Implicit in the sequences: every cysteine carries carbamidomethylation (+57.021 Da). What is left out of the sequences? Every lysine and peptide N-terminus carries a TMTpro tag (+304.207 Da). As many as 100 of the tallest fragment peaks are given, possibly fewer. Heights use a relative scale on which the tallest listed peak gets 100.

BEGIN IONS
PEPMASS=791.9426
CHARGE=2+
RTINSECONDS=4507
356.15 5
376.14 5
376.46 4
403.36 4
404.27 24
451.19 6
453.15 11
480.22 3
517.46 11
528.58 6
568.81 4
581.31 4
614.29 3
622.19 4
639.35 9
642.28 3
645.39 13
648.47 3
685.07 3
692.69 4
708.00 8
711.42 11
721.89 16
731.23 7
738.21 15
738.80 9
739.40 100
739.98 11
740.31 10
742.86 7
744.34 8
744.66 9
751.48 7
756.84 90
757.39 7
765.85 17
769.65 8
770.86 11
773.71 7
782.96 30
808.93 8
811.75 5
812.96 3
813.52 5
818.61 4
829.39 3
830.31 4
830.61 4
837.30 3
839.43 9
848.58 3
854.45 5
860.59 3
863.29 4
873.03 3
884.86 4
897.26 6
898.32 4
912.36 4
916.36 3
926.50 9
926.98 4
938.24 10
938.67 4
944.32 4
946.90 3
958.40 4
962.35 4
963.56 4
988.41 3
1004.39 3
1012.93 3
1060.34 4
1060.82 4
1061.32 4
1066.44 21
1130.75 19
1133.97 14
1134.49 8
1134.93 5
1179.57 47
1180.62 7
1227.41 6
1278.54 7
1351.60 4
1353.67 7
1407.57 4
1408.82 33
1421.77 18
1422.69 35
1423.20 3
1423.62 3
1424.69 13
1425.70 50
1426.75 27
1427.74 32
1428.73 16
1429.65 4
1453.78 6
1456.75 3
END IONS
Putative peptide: VLQVSIGEYDR
P(correct): 0.99
Not ruled out: -
Modifications: only the fixed ones | Theoretical neutral mass: 1581.8687 Da | Mass error: +1.2 ppm | Bonds covered: 7 of 10 | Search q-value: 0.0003 | Neutral mass: 1581.871 Da
Identified fragments: 404.27 is b1; 453.15 is y3; 517.46 is b2; 622.19 is y5-17; 639.35 is y5; 645.39 is b3; 744.66 is b4; 782.96 is prec-18^2; 813.52 is b5-18; 839.43 is y7; 926.50 is b6-18; 938.24 is y8; 1066.44 is y9; 1130.75 is b8; 1179.57 is y10; 1180.62 is y10+i; 1408.82 is b10

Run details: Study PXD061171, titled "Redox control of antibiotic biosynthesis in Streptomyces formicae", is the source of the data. Species of origin: Streptomyces formicae. Proteolysis was carried out with trypsin. Run on Orbitrap Eclipse, fragmented with CID. Fragment masses are of low resolution, good to about 0.5 m/z.